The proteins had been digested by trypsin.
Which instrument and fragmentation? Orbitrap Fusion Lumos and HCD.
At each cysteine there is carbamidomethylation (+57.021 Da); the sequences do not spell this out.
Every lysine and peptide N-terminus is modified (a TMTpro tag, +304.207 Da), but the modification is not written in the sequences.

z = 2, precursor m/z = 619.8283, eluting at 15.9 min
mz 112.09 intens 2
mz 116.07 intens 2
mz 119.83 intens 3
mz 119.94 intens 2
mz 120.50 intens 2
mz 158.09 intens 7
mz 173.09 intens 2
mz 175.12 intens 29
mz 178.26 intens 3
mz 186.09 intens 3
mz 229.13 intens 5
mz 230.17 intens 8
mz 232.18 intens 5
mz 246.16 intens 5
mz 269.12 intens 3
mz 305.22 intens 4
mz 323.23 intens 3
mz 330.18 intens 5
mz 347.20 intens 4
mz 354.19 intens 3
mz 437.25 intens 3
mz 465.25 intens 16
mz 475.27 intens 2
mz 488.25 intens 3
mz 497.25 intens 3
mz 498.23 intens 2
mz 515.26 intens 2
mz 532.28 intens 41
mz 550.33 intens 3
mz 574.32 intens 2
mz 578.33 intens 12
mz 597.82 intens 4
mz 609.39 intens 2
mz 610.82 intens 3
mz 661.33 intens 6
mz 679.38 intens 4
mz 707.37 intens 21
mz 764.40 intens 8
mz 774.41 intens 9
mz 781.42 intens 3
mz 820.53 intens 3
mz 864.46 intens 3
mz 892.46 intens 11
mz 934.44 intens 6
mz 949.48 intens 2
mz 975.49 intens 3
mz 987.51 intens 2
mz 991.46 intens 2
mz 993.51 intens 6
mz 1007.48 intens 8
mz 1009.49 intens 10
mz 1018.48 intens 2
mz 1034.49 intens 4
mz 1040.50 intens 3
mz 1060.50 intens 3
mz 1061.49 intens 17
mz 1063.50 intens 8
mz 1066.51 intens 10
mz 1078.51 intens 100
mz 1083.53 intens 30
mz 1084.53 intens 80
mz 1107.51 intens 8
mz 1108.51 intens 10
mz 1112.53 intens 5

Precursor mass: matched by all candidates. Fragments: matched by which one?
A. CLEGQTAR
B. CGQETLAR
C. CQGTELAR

Best fit: A
Number of matched b and y ions: 13 for A, 5 for B and 5 for C.

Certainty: 99%
Marked peaks: 112.09 immonium R-NH3 | 158.09 y1-NH3 | 175.12 y1 | 229.13 y2-NH3 | 246.16 y2 | 305.22 intact tag | 330.18 y3-NH3 | 347.20 y3 | 437.25 a1 | 465.25 b1 | 475.27 y4 | 515.26 y5-NH3 | 532.28 y5 | 550.33 a2 | 578.33 b2 | 610.82 precursor-H2O^2+ | 661.33 y6 | 679.38 a3 | 707.37 b3 | 764.40 b4 | 774.41 y7 | 864.46 a5 | 892.46 b5 | 975.49 b6-H2O | 993.51 b6